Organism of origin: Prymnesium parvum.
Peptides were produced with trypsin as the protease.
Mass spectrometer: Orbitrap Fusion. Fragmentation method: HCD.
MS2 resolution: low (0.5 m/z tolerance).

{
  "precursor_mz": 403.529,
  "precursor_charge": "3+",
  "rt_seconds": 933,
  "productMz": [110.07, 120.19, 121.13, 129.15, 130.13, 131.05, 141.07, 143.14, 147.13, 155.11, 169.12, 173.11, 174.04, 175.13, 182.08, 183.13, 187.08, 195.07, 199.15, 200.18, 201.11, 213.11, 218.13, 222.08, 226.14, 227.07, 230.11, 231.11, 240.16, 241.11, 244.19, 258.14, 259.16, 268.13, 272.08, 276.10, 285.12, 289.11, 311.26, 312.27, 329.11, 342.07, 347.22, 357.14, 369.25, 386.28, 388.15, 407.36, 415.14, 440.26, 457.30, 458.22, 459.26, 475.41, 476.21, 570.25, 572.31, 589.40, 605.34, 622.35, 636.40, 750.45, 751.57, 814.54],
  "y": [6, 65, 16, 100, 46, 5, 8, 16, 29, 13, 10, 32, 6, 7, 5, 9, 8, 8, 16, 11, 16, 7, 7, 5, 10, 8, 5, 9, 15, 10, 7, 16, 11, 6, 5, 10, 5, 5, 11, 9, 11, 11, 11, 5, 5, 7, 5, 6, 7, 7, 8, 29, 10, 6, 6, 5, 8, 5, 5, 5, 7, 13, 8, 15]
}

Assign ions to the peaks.
129.15 (y1-H2O); 120.19 (imm(F)); 147.13 (y1); 258.14 (y2-H2O); 329.11 (b3); 311.26 (b3-H2O); 347.22 (y3); 276.10 (y2); 183.13 (b2-NH3); 457.30 (y4-H2O); 440.26 (b4-H2O); 182.08 (b2-H2O); 605.34 (b5)

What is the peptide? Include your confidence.
AKEEFEQAEK (0.99)

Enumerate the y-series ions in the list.
y1, y2 and y3.

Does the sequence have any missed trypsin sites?
1, after K2.

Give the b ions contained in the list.
b3 and b5.